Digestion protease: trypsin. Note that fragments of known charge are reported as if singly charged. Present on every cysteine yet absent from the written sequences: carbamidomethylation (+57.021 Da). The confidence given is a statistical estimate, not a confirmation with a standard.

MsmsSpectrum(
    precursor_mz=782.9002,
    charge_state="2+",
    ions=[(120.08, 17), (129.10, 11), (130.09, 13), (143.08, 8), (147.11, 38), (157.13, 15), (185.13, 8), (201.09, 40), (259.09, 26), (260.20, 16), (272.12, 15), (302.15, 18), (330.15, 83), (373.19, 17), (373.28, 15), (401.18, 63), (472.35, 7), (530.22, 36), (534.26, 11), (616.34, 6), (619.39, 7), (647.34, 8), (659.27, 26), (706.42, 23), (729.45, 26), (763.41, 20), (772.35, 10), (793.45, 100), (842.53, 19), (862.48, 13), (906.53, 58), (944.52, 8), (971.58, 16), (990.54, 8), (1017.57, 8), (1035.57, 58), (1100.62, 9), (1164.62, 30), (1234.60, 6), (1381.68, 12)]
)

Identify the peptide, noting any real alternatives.
1. (-17.03)-QFAAEEISSM(+15.99)VLIK	99%

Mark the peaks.
imm(F) (120.08), y(1)-H2O (129.10), y(1)-NH3 (130.09), internal-AA (143.08), y(1) (147.11), internal-AE (201.09), internal-EE (259.09), y(2) (260.20), internal-AAE (272.12), a(3) (302.15), b(3) (330.15), a(4) (373.19), y(3) (373.28), b(4) (401.18), y(4) (472.35), b(5) (530.22), y(5) (619.39), b(6) (659.27), y(6) (706.42), y(7)-CH4SO (729.45), b(7) (772.35), y(7) (793.45), y(8)-CH4SO (842.53), y(8) (906.53), y(9)-CH4SO (971.58), y(9)-H2O (1017.57), y(9) (1035.57), y(10)-CH4SO (1100.62), y(10) (1164.62)

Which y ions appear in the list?
y1, y2, y3, y4, y5, y6, y7, y8, y9 and y10.

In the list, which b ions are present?
b3, b4, b5, b6 and b7.